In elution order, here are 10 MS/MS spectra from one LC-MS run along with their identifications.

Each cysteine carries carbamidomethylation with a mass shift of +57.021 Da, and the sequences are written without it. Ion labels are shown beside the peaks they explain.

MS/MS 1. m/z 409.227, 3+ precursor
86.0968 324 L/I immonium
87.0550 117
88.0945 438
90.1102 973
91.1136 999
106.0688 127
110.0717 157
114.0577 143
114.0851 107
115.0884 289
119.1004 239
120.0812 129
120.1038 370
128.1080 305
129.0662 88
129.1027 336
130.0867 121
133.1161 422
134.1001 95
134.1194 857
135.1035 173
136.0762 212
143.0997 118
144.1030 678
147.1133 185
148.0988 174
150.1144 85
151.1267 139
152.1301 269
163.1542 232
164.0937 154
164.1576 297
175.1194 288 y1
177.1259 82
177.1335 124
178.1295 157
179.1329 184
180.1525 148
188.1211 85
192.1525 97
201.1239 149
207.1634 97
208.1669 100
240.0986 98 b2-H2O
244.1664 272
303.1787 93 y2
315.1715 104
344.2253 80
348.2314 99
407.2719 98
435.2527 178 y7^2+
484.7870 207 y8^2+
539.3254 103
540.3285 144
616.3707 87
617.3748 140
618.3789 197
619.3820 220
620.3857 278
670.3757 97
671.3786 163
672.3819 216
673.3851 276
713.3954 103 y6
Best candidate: EQVRPEALQR - 0.90
Residues whose order the peaks leave open: E1-Q2, P5-L8

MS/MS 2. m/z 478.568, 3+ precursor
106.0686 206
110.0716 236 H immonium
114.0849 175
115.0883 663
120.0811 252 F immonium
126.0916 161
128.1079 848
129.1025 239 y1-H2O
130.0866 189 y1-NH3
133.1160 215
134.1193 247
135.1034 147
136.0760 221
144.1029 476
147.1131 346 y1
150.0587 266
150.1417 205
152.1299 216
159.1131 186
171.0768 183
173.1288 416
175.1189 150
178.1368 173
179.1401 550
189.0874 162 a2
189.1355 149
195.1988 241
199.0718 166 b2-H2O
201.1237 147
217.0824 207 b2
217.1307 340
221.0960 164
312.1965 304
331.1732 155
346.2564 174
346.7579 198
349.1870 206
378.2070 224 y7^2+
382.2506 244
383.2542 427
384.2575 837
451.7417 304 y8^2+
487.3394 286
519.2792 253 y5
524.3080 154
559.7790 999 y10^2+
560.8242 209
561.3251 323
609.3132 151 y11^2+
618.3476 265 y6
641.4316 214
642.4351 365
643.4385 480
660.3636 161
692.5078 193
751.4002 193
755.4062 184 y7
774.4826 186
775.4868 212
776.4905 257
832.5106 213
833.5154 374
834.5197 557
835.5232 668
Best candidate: ESVSEFHVGDTVK - 0.99
Residues whose order the peaks leave open: E1-S2, S4-E5, G9-V12

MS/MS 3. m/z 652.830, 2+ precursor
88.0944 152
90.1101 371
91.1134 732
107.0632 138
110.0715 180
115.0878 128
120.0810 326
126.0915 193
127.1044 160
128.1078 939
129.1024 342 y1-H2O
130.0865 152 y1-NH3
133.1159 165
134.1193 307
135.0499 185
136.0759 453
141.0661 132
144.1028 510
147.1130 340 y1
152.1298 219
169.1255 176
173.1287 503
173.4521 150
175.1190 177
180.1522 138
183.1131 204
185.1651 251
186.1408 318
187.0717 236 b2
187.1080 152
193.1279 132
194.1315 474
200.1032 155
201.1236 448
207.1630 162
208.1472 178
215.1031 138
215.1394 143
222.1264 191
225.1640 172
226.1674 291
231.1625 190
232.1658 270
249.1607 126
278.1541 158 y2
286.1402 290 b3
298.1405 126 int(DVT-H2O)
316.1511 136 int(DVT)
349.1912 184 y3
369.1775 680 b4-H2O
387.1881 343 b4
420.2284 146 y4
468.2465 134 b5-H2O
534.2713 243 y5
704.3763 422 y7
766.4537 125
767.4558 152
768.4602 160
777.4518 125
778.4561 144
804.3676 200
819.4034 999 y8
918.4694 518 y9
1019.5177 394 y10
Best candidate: ADVTVDGINAAMK - 0.99
Residues whose order the peaks leave open: A1-D2, G7-I8

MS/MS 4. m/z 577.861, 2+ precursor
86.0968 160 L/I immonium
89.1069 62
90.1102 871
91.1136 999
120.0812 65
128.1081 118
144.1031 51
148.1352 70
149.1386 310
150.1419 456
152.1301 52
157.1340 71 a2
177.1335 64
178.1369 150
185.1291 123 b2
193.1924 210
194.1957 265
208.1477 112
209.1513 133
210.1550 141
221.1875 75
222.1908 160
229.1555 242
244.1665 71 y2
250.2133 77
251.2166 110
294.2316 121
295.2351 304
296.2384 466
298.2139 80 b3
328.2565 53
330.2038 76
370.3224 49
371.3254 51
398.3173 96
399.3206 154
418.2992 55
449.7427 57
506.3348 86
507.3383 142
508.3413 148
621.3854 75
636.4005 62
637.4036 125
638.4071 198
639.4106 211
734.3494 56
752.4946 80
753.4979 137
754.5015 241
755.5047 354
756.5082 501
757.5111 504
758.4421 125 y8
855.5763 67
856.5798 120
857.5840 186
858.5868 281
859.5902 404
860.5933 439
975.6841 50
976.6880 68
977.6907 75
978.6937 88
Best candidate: IALVTSGGIVPK - 0.90
Residues whose order the peaks leave open: I1-A2, T5-V10, P11-K12

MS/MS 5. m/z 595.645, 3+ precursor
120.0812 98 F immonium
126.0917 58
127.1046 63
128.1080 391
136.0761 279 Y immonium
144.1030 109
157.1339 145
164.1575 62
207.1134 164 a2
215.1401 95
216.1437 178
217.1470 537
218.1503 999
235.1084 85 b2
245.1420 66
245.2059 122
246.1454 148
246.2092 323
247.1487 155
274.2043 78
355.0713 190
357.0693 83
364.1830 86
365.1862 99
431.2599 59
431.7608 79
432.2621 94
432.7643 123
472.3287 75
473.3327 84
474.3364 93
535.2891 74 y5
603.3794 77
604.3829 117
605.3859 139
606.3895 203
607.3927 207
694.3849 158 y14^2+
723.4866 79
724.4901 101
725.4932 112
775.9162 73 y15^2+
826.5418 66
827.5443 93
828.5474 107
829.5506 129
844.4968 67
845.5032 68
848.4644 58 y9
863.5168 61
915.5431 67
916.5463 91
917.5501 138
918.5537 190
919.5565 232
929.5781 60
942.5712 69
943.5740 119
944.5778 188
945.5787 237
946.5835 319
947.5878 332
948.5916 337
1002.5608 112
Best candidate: AYYPISEIGAGKPGFSK - 0.90
Residues whose order the peaks leave open: A1-Y2, P4-I8, G9-K12, P13-K17

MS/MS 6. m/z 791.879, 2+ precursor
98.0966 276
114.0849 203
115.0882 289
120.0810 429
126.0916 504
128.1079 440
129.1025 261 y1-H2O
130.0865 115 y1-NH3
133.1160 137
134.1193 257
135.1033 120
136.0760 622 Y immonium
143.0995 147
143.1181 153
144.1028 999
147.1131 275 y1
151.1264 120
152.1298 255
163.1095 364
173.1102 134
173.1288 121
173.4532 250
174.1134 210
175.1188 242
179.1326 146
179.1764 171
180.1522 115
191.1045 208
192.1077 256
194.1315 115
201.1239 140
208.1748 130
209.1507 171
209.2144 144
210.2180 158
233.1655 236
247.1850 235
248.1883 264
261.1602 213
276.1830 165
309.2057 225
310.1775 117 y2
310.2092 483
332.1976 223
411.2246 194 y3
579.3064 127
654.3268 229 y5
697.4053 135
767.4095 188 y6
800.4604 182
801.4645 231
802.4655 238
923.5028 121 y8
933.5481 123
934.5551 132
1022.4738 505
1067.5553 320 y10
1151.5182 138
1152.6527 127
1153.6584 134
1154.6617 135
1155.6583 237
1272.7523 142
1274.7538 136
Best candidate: SGNQEGSGVLGWTYK - 0.90
Residues whose order the peaks leave open: S1-E5, G6-S7, G8-V9, G11-W12

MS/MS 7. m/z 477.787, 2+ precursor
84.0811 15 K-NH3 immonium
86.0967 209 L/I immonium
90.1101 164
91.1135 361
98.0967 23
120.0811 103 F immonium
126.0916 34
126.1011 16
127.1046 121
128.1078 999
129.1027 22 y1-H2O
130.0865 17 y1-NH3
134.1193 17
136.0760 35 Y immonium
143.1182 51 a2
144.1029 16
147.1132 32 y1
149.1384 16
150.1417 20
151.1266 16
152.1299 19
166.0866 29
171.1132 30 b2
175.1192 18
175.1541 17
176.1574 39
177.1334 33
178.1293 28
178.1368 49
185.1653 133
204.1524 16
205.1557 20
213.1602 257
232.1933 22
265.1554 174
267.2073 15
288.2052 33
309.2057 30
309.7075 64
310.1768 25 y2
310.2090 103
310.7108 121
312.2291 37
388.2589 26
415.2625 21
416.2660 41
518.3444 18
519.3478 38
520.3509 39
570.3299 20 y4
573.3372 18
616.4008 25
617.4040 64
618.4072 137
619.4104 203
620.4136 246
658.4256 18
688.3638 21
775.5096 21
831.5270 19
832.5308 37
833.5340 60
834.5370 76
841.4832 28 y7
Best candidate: LGTLFIYK - 0.90
Residues whose order the peaks leave open: T3-L4, F5-I6

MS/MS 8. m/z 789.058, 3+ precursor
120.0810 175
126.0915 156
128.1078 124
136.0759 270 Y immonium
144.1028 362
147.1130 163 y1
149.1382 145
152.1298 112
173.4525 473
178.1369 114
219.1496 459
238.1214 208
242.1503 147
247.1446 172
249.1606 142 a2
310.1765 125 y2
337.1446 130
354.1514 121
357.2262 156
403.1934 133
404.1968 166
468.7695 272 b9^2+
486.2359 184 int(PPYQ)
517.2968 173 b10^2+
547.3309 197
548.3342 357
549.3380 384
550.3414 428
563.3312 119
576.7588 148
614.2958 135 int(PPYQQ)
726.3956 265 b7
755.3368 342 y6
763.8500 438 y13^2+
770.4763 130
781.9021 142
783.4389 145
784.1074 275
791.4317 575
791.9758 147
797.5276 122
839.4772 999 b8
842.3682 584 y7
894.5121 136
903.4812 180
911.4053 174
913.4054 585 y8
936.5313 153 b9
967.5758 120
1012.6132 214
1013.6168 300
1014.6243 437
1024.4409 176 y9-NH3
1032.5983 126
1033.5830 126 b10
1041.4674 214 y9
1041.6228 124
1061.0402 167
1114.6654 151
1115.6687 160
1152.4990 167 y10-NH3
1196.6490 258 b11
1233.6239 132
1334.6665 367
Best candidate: LYGGVHVLPPYQQASGSDWYK - 0.99
Residues whose order the peaks leave open: L1-V7, G16-W19

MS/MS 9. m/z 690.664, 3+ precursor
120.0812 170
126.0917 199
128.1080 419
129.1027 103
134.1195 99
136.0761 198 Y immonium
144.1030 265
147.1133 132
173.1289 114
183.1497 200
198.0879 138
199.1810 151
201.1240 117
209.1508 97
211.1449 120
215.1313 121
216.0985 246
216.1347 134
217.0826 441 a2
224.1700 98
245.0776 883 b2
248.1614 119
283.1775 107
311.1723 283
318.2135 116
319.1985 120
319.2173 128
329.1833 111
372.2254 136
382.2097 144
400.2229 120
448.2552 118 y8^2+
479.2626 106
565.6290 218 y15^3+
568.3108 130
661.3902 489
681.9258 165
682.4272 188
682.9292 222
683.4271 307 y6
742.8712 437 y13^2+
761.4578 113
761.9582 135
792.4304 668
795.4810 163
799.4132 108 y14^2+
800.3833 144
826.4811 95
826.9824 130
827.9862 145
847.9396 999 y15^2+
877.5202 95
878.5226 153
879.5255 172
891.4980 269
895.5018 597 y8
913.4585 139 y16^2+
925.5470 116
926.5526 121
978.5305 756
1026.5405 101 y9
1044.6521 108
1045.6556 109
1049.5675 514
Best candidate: DEMPIYGTHMPDLAVQPR - 0.90
Residues whose order the peaks leave open: D1-E2, Y6-H9, P11-D12, L13-R18
Probably co-isolated: GASLASVMGATLATK, charge 2, m/z 689.37; its peaks: y1 147.1133, b3 216.0985, y2 248.1614, y3 319.1985, b4 329.1833, b5 400.2229, y7 661.3902, y8 792.4304, y9 891.4980, y10 978.5305, y11 1049.5675

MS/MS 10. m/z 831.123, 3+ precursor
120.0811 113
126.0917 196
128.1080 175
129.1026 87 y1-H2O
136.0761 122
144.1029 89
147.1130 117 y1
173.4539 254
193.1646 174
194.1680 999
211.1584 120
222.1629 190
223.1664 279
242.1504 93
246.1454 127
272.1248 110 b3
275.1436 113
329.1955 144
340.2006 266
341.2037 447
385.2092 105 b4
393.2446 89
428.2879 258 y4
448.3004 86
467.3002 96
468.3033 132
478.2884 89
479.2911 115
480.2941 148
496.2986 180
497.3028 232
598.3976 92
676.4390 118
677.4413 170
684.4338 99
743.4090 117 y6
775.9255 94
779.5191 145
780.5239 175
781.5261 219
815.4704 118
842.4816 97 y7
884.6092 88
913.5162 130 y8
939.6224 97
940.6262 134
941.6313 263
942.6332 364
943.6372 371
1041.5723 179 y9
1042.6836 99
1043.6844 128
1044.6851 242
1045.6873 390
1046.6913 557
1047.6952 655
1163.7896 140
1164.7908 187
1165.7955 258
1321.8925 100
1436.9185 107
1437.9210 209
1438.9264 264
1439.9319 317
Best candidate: EAALIDGANILQQIQAVEWPAIK - 0.90
Residues whose order the peaks leave open: E1-A3, I5-I14, E18-W19, P20-I22

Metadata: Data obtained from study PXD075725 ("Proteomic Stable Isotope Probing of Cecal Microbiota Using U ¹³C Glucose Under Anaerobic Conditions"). Proteomic stable isotope probing was used to identify active members of mouse cecal microbiota that assimilate carbon from glucose. Cecal microbiota were incubated anaerobically in deoxygenated M9 medium with 100% U-13C glucose, and proteins were analysed by metaproteomics to measure 13C incorporation. Proteins extracted from anaerobic cultures, FASP trypsin digestion (30 kDa filters), desalted; 1 µg peptides on XSelect CSH C18 nanoLC, 90 min gradient, Orbitrap Fusion DDA, HCD MS2 at 30,000 resolution, 5 m/z isolation window. Experimental condition: organism: mouse cecal microbiota; treatment: 100% U-13C glucose labelling; medium: deoxygenated M9 medium with 0.3 g/L sodium thioglycolate; setting: anaerobic incubation. The digest was prepared with trypsin. Run on Orbitrap Fusion Lumos, fragmented with HCD.